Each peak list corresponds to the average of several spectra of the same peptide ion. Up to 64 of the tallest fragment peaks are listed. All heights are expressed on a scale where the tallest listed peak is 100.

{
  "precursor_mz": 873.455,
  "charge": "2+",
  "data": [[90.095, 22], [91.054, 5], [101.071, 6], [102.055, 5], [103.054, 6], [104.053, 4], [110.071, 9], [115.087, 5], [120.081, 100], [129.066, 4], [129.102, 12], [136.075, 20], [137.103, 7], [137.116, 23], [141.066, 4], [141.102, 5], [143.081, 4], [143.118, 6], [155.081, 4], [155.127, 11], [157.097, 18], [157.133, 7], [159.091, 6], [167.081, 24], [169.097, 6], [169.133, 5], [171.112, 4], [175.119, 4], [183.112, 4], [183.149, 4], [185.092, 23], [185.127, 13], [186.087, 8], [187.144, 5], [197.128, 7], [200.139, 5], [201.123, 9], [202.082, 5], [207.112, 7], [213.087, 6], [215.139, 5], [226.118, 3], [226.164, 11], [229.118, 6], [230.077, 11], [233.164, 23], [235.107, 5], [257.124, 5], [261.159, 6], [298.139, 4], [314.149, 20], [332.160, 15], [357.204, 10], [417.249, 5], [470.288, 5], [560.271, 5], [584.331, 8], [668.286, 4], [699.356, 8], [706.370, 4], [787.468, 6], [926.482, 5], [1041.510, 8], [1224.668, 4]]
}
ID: FLPSFIDNIDNLMAK[+8.0142]
Conf.: very strong, 99%
Mods: a heavy SILAC label on K15
Molecular formula: C74[13C]6H124N16[15N]2O23S
Calculated mass: 1744.8949 Da
Share of listed intensity explained: 43%
Backbone bonds with an ion: 9 of 14
Order taken from the database: F1-L2, P3-I6, N8-I9
Fragment annotation: 120.081 -> imm F | 233.164 -> a(2) | 137.116 -> y(1)-H2O | 314.149 -> int. PSF-H2O | 332.160 -> int. PSF | 226.164 -> y(2) | 155.127 -> y(1) | 357.204 -> y(3) | 699.356 -> y(6) | 1041.510 -> y(9) | 584.331 -> y(5) | 261.159 -> b(2) | 560.271 -> int. PSFID | 470.288 -> y(4) | 926.482 -> y(8) | 104.053 -> imm M

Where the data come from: The sample under study is from Escherichia coli. Fragmentation was done with HCD.